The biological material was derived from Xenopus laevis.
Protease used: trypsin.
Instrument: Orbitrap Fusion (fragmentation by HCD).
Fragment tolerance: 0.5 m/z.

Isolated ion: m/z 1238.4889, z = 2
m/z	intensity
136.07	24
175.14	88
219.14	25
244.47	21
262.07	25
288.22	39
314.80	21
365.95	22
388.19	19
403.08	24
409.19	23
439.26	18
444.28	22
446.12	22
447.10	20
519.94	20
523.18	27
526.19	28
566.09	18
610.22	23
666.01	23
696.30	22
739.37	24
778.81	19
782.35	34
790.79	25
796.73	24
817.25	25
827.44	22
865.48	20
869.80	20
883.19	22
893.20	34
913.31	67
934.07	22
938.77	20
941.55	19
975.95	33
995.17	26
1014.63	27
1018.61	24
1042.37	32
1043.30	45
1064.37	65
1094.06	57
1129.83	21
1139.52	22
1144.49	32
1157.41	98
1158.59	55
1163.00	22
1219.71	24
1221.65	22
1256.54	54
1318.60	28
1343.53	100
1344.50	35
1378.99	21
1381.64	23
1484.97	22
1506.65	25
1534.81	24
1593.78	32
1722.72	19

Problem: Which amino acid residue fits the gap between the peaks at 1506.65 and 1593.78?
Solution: The gap is 87.13, which matches serine (S), residue mass 87.03.

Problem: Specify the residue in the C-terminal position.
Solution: Arginine, R.

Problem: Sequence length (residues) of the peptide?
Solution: 22 amino acid residues.

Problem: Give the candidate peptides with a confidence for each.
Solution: SMDSYGNQSYSVDEMGDSNFSR
Confidence: confident

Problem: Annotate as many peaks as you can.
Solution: 136.07 Imm-Y, 175.14 y1, 219.14 b2, 262.07 y2, 403.08 b4-H2O, 409.19 y3, 523.18 y4, 566.09 b5-H2O, 610.22 y5, 782.35 y7, 883.19 b8, 913.31 y8, 1042.37 y9, 1139.52 y10-H2O, 1157.41 y10, 1158.59 y10 iso1, 1256.54 y11, 1343.53 y12, 1344.50 y12 iso1, 1506.65 y13, 1593.78 y14

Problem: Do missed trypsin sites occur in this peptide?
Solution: It has none.

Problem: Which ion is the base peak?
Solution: What appears at m/z 1343.53 is y12, namely the last 12 residues (SVDEMGDSNFSR), charge 1+.

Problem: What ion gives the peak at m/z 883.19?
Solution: That peak, m/z 883.19, is b8: the first 8 residues (SMDSYGNQ), charge 1+.